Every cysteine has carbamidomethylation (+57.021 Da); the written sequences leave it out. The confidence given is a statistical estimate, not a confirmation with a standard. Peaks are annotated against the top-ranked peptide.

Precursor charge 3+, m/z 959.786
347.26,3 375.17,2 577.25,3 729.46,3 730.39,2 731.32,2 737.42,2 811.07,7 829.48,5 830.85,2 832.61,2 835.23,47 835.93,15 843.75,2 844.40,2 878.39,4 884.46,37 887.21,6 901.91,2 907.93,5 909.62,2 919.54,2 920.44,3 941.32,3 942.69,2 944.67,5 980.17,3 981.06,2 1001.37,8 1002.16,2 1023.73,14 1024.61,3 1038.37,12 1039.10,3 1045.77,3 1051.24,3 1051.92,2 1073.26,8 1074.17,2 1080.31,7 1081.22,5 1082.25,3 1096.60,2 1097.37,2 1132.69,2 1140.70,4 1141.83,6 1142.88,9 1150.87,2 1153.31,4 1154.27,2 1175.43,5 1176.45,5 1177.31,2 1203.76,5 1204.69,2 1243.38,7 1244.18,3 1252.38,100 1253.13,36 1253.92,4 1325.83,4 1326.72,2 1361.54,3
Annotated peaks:
375.17: b4
731.32: b15^2
737.42: y14^2
835.23: y24^3
884.46: y25^3
887.21: y17^2
944.67: y18^2
980.17: y19^2
1023.73: y20^2
1073.26: y21^2
1132.69: y11
1153.31: y22^2
1203.76: y23^2
1252.38: y24^2
1325.83: y25^2
Candidates:
#1 GVAFPTCVSAN(+0.98)SIVGHFSPNSEDATALK | 90%
Modifications: deamidation on N11 | Elemental formula: C125H193N33O43S | Calculated monoisotopic mass: 2876.3651 Da | Share of listed intensity explained: 53% | Backbone bonds with an ion: 12 of 27 | Species: Chlamydomonas reinhardtii | Neutral mass: 2876.336 Da | Order not fixed by the main ion series: G1-A3, S12-V14, H16-F17, S18-K28

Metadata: Sample species: Chlamydomonas reinhardtii. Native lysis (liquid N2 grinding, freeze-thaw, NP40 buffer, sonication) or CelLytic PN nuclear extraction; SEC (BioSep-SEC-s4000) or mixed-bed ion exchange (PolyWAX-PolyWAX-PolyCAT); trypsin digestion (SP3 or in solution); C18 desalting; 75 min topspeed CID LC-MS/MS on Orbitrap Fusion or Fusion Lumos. Experimental condition: run type: fraction series; strain: UTEX 2337 (cell wall-less); material: whole cells; extract: nuclear extract (CelLytic PN kit); method: size exclusion fractionation (BioSep-SEC-s4000), Orbitrap Fusion; fraction: 34. Enzyme: trypsin. Fragments were measured at unit resolution, so match them within 0.5 m/z.